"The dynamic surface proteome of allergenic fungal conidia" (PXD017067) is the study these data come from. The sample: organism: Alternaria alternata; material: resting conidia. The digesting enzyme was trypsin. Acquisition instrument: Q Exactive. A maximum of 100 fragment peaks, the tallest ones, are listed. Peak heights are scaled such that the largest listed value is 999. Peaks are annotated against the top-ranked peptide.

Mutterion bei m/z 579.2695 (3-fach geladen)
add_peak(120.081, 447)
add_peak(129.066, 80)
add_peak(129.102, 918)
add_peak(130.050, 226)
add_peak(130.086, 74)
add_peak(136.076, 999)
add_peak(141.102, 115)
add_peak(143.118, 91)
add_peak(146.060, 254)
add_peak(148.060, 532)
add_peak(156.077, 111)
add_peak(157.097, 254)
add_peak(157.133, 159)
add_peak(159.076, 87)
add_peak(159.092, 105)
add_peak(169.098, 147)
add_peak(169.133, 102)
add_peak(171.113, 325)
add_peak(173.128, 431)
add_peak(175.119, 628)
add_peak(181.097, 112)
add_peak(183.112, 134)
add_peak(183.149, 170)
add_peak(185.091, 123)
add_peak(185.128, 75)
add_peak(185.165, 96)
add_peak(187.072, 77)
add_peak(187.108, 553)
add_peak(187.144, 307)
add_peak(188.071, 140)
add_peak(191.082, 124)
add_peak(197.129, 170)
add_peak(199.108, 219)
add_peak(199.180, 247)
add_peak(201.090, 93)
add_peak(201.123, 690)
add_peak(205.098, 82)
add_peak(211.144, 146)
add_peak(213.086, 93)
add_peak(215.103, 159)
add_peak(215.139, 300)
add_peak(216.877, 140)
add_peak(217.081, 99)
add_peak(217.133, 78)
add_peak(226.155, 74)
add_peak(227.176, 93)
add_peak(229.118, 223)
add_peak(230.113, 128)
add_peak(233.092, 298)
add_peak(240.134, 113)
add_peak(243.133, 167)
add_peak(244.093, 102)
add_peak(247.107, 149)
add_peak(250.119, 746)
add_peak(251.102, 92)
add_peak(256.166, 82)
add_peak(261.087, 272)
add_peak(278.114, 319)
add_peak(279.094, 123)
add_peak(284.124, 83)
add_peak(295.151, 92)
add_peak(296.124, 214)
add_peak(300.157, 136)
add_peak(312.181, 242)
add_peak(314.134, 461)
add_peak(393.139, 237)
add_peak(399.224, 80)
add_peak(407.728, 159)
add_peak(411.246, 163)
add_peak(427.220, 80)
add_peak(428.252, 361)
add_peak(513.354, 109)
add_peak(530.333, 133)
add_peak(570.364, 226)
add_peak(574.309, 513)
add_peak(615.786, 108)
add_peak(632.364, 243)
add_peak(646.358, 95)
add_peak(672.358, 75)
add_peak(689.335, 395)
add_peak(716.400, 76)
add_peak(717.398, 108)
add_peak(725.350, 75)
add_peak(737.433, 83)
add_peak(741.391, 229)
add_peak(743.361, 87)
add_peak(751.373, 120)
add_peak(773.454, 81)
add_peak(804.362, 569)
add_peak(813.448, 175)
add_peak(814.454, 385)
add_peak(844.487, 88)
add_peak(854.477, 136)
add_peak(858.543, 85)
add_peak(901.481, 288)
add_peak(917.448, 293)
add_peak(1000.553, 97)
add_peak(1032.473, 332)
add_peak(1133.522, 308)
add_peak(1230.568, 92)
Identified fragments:
175.119  y1 +R
312.181  y2 +H
411.246  y3 +V
574.309  y4 +Y
689.335  y5 +D
804.362  y6 +D
917.448  y7 +I
1032.473  y8 +D
1133.522  y9 +T
1230.568  y10 +P
615.786  y10^2
278.114  b2 +NY
393.139  b3 +D
295.151  y2-17
261.087  b2-17
250.119  a2
296.124  internal PTD-18
314.134  internal PTD
427.220  internal DLPT
136.076  immonium Y
Sequences that fit: {"NYDLPTDIDDYVHR": "99%"}
Mods: none | Monoisotopic mass: 1734.7849 Da | Matched intensity: 33% | Order not fixed by the main ion series: N1-Y2